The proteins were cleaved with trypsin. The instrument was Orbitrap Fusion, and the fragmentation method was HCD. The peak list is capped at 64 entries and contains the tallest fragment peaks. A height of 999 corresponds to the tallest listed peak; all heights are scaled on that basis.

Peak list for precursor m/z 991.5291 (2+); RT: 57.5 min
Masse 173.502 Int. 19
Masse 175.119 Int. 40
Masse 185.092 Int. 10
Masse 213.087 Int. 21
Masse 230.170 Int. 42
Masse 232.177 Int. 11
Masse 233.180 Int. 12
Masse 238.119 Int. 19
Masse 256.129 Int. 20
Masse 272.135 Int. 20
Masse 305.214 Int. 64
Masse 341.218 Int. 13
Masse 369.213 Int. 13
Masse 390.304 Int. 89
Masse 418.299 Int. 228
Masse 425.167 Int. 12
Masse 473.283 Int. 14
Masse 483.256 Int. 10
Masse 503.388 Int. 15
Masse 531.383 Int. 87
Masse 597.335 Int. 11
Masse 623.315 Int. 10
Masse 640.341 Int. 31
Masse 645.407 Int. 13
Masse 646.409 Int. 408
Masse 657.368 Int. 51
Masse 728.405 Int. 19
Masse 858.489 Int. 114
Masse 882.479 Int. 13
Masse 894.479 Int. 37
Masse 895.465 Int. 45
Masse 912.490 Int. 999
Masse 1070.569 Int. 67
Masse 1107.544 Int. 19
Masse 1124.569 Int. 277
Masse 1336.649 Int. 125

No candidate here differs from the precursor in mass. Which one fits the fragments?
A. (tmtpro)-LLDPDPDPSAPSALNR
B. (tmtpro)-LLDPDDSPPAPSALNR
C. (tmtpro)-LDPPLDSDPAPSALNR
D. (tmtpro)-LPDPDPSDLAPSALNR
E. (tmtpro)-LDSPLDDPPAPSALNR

Choice A, (tmtpro)-LLDPDPDPSAPSALNR. Matched b and y ions per candidate: 12 for A, 10 for B, 5 for C, 5 for D and 5 for E.

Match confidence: very strong, 99%
Fragment ions:
175.119 y1 +R
473.283 y4 +ALN
657.368 y6 +PS
728.405 y7 +A
912.490 y9 +PS
1124.569 y11 +PD
1336.649 y13 +PD
418.299 b1 +(tmtpro)-L
531.383 b2 +L
646.409 b3 +D
858.489 b5 +PD
1070.569 b7 +PD
272.135 y2-NH3
640.341 y6-NH3
894.479 y9-H2O
895.465 y9-NH3
1107.544 y11-NH3
390.304 a1
503.388 a2
185.092 int(PS)
213.087 int(DP)
238.119 int(PSA-H2O)
256.129 int(PSA)
369.213 int(PSAL)
425.167 int(DPDP)
483.256 int(PSALN)
305.214 tag ion